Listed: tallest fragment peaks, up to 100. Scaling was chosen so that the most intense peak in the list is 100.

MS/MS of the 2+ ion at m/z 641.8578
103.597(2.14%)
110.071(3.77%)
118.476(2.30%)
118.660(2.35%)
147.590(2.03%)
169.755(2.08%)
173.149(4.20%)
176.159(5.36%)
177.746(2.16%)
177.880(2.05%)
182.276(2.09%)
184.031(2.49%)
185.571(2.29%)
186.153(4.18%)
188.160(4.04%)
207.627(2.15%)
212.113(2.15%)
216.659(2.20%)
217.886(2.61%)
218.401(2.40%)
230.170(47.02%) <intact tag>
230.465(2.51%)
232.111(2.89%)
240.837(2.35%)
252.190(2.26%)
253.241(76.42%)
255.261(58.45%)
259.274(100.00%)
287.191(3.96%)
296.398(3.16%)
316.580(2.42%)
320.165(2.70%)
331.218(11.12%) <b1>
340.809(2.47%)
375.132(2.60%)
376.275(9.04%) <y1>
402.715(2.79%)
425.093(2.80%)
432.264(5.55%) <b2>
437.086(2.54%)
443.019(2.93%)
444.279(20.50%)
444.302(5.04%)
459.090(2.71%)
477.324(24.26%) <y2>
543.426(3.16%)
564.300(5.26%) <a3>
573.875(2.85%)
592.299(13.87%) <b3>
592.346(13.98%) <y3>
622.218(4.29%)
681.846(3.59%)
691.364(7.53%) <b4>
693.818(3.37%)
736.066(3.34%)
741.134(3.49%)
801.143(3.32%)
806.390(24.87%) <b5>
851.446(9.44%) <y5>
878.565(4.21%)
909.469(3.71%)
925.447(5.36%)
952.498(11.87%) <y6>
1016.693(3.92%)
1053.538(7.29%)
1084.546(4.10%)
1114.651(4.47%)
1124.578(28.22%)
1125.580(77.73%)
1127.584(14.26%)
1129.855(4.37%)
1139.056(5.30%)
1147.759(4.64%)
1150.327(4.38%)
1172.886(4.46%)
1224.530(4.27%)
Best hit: [+229.1629]-TTC[+57.0215]VDTK[+229.1629]
How sure: 0.99
Error: +0.5 ppm | Backbone bonds with an ion: 6 of 6 | Precursor neutral mass: 1281.701 Da | Residues whose order the peaks leave open: none

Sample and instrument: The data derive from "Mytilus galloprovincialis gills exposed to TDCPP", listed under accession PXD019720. Species sampled: Mytilus galloprovincialis. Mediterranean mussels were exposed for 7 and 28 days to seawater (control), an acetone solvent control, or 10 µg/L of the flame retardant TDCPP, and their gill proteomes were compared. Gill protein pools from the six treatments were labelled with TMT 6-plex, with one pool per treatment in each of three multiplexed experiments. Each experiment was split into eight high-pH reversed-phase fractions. Experimental condition: run type: fraction series; material: gills; mixed conditions: control, solvent control (acetone) and TDCPP 10 µg/L at 7 and 28 days; extract: high pH reversed-phase peptide fraction; fraction: fraction 4. Proteolysis was carried out with trypsin. The experiment used LTQ Orbitrap Elite as its mass spectrometer.